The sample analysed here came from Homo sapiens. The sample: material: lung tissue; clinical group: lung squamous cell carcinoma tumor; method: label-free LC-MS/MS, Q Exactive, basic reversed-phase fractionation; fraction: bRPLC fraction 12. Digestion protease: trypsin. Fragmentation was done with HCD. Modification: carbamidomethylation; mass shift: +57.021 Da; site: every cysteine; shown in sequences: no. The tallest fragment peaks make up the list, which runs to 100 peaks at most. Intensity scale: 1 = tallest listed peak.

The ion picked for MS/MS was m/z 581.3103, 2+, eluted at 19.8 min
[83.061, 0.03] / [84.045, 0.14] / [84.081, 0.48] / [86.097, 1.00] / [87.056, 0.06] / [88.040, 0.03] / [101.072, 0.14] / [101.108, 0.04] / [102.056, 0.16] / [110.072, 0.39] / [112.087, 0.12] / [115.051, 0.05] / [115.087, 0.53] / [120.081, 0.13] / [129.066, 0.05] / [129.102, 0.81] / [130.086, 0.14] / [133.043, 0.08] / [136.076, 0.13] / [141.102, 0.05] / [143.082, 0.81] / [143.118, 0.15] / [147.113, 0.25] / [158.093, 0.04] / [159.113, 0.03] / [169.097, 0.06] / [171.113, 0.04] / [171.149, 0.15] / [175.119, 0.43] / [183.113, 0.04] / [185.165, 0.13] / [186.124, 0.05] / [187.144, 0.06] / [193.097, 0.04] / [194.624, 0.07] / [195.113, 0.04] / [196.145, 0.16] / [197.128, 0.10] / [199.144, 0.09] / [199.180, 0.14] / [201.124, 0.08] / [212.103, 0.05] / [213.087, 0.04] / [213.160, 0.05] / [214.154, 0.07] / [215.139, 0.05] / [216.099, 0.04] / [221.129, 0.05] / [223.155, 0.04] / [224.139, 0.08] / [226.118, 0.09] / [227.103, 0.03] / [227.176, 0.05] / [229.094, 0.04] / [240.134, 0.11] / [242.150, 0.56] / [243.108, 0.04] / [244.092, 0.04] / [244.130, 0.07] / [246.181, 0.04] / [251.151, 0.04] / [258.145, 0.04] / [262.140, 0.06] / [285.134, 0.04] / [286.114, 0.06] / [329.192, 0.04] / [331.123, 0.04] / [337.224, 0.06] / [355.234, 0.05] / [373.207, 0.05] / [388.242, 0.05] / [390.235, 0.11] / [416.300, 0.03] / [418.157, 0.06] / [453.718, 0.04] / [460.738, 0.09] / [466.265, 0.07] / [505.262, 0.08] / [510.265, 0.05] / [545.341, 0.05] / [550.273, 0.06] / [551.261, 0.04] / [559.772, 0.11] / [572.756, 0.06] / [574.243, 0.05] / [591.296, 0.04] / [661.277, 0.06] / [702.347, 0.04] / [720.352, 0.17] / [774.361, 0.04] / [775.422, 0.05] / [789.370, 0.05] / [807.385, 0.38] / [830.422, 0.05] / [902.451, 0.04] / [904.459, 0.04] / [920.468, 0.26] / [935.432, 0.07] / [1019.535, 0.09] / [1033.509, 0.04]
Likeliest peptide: [+43.0058]-VVLSSQDKDK
Match confidence: 99%
Mods: carbamylation on the N-terminus
Monoisotopic mass: 1160.6037 Da
Precursor mass error: +2.0 ppm
Cleavages seen: 8 of 9
Order taken from the database: S5-Q6
Labelled peaks: 84.045 Q-NH3 immonium, 84.081 K-NH3 immonium, 86.097 L/I immonium, 88.040 D immonium, 101.072 Q immonium, 101.108 K immonium, 115.087 a1, 129.102 y1-H2O, 130.086 y1-NH3, 143.082 b1, 147.113 y1, 183.113 internal LS-H2O, 185.165 internal VL-CO, 201.124 internal LS, 213.160 internal VL, 214.154 a2, 216.099 internal SQ, 224.139 b2-H2O, 242.150 b2, 244.092 internal QD, 244.130 y2-H2O, 262.140 y2, 331.123 internal SQD, 337.224 b3-H2O, 355.234 b3, 373.207 y3-NH3, 390.235 y3, 418.157 internal SSQD, 460.738 y8²⁺, 505.262 y4, 702.347 y6-H2O, 720.352 y6, 789.370 y7-H2O, 807.385 y7, 902.451 y8-H2O, 920.468 y8, 1019.535 y9